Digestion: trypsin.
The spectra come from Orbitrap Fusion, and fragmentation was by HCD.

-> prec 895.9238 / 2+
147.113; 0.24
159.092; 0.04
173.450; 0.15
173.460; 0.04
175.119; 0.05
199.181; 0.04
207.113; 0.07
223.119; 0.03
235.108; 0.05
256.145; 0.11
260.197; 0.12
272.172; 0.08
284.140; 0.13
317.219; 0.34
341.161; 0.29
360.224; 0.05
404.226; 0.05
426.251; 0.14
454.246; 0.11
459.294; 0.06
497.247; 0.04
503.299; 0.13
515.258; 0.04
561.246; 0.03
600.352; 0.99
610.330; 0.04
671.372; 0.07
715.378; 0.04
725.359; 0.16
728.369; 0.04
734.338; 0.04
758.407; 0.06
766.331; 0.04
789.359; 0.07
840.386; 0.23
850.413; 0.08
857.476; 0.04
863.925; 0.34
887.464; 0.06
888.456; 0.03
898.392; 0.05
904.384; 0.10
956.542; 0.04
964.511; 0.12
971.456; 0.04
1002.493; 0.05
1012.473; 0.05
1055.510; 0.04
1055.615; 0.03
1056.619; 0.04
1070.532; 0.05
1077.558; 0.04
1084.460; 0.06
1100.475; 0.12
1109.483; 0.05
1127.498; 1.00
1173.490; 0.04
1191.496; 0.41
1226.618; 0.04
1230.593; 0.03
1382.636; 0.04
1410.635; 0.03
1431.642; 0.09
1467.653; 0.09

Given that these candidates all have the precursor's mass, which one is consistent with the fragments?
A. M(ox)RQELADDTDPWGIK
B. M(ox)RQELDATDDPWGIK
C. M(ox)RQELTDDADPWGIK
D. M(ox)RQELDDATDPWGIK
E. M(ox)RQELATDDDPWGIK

D: M(ox)RQELDDATDPWGIK. Matching b and y ions: 10 for A, 12 for B, 10 for C, 14 for D and 10 for E.

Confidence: almost certain
Identified fragments:
147.113 y1
260.197 y2
317.219 y3
503.299 y4
600.352 y5
715.378 y6
887.464 y8
1002.493 y9
1230.593 y11
561.246 b4
789.359 b6
904.384 b7
1191.496 b10
766.331 b13^2
497.247 b4-CH4SO
610.330 b5-CH4SO
725.359 b6-CH4SO
840.386 b7-CH4SO
1012.473 b9-CH4SO
1127.498 b10-CH4SO
1173.490 b10-H2O
1410.635 b12-CH4SO
1467.653 b13-CH4SO
863.925 parent-CH4SO^2
341.161 internal PWG
454.246 internal PWGI
159.092 immonium W